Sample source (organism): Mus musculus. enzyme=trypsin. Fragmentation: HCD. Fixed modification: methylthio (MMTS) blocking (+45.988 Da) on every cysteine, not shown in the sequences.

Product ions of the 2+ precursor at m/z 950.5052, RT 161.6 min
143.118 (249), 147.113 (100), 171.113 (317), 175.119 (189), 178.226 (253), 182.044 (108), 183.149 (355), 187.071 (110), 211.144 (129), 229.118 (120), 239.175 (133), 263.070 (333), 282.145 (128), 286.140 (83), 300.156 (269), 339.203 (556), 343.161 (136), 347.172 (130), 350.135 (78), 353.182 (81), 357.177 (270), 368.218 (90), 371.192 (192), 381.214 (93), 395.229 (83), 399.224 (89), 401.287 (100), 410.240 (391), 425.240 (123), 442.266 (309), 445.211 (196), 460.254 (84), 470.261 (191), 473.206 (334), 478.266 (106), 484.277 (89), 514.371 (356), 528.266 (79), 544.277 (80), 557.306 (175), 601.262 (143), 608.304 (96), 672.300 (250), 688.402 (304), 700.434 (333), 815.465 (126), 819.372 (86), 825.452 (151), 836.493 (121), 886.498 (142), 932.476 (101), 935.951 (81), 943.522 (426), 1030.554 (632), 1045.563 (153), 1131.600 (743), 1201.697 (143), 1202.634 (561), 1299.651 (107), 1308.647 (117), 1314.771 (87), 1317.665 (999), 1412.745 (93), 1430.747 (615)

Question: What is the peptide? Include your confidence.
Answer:
1. AVEGLLDATSGADADLLLR, secure, 99%

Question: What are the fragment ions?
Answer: 175.119 is y1; 401.287 is y3; 514.371 is y4; 700.434 is y6; 815.465 is y7; 886.498 is y8; 943.522 is y9; 1030.554 is y10; 1131.600 is y11; 1202.634 is y12; 1317.665 is y13; 1430.747 is y14; 171.113 is b2; 300.156 is b3; 357.177 is b4; 470.261 is b5; 1299.651 is y13-H2O; 1412.745 is y14-H2O; 282.145 is b3-H2O; 143.118 is a2; 442.266 is a5; 187.071 is EG internal; 229.118 is VE internal; 286.140 is VEG internal; 399.224 is VEGL internal

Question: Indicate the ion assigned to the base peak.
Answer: Identity of m/z 1317.665: y13 - the last 13 residues (DATSGADADLLLR), charge 1+.

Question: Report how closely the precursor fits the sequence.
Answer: Calc. m/z 950.5047, error +0.5 ppm.

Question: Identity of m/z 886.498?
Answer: mz=886.498; ion=y8; description=the last 8 residues (ADADLLLR), charge 1+

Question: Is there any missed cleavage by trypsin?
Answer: No.